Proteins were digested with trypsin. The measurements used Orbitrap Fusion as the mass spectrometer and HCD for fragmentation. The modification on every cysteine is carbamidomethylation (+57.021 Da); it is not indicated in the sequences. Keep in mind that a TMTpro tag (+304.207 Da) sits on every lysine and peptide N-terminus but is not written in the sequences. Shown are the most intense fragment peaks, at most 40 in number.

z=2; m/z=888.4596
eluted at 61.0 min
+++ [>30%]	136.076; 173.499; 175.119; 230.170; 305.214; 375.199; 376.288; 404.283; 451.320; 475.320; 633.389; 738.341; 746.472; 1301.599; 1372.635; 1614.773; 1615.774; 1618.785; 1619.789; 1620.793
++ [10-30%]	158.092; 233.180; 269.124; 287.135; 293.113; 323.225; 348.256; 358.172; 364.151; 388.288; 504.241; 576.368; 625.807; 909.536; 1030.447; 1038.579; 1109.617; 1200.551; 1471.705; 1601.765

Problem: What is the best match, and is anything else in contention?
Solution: {"VATGLYEAYEAER": "very high"}

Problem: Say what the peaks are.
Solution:
| m/z | ion |
|---|---|
| 136.076 | immonium Y |
| 158.092 | y1-NH3 |
| 175.119 | y1 |
| 287.135 | y2-NH3 |
| 293.113 | int. YE |
| 305.214 | whole tag |
| 358.172 | y3-NH3 |
| 364.151 | int. YEA |
| 375.199 | y3 |
| 376.288 | a1 |
| 404.283 | b1 |
| 475.320 | b2 |
| 504.241 | y4 |
| 576.368 | b3 |
| 633.389 | b4 |
| 738.341 | y6 |
| 746.472 | b5 |
| 909.536 | b6 |
| 1030.447 | y8 |
| 1038.579 | b7 |
| 1109.617 | b8 |
| 1200.551 | y10 |
| 1301.599 | y11 |
| 1372.635 | y12 |

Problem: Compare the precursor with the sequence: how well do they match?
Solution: The m/z calculates to 888.4604, so the error is -0.9 ppm.

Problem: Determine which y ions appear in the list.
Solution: y1, y3, y4, y6, y8, y10, y11 and y12.

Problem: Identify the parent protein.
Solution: Coiled-coil domain containing 177 (Ccdc177, D4A8V2), residues 126 to 138 (shared; other genes: 1).

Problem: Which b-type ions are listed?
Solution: b1, b2, b3, b4, b5, b6, b7 and b8.